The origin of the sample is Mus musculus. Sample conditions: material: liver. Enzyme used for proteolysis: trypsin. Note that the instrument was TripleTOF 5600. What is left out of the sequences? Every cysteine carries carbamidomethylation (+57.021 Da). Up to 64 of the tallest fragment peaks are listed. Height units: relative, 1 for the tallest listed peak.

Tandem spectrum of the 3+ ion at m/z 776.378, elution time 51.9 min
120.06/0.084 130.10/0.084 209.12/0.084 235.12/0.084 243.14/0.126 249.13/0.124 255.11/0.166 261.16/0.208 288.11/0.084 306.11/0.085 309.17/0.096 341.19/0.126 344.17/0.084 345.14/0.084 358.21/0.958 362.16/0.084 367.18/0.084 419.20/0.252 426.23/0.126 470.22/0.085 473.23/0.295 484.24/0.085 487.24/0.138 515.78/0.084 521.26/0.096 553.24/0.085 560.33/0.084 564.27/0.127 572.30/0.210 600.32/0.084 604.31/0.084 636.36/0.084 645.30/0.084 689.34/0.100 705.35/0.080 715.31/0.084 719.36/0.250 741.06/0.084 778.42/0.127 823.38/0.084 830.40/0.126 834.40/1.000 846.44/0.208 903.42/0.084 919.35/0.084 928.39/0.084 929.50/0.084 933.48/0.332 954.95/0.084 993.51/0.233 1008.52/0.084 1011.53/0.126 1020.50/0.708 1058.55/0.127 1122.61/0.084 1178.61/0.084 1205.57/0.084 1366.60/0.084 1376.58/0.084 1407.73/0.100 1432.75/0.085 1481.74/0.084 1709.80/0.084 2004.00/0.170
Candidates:
1. GTM[+15.9949]LGKIEFEGQSVDFVDPNK: firm
Mods: oxidation on M3
Calculated monoisotopic mass: 2326.1151 Da
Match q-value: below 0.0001
Protein's organism: Mus musculus
Measured neutral mass: 2326.112 Da
Order not shown by the fragments: G1-M3, G5-K6, I7-E8, G11-Q12, N20-K21
Explained peaks:
mz,ion
261.16,y2
358.21,y3
473.23,y4
572.30,y5
719.36,y6
834.40,y7
933.48,y8
1020.50,y9
1205.57,y11
954.95,y17²⁺
306.11,b3
419.20,b4
604.31,b6
846.44,b8
993.51,b9
341.19,y3-NH3
2004.00,y18-H2O
288.11,b3-H2O
929.50,b9-CH4SO
1058.55,b10-CH4SO
645.30,b12-H2O²⁺